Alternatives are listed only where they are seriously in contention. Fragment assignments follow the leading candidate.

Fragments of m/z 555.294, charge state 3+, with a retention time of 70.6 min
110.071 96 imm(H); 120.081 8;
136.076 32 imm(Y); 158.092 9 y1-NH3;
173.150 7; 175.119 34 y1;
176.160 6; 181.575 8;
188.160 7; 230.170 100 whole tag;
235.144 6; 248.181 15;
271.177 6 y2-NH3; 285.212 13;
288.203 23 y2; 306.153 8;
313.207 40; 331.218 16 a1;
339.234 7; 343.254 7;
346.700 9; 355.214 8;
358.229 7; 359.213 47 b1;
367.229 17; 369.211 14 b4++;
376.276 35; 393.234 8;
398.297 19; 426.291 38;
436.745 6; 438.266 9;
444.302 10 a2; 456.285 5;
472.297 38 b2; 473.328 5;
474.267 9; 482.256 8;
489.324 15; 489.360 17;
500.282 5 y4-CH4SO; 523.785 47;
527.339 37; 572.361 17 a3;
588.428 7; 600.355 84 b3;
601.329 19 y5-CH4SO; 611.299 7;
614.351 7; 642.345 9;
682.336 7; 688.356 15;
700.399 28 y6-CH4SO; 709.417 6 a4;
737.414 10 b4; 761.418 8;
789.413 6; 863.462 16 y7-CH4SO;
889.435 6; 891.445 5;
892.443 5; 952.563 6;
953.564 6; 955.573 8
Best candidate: [TMT6plex]-ELQHYVTM[Oxidation]ELR, almost certain
Modified residues: a TMT 6/10/11-plex tag on the N-terminus and oxidation on M8 | Elemental formula: C70[13C]4H119N18[15N]O22S | Backbone bonds with an ion: 6 of 10 | Protein: Serine/threonine-protein kinase mTOR (Mtor, Q9JLN9) | Order taken from the database: Y5-E9

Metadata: Species of origin: Mus musculus. Experimental condition: strain: C57BL/6J background; material: hippocampus; time: postnatal day 20; extract: total proteome (phospho-enrichment flow-through), high-pH reversed-phase fraction; tmt mix: 5 control and 5 Ndr1/2 double knockout hippocampi; fraction: high-pH fraction 4. Digestion enzyme: trypsin. Spectra were acquired by HCD fragmentation; the instrument was Orbitrap Eclipse.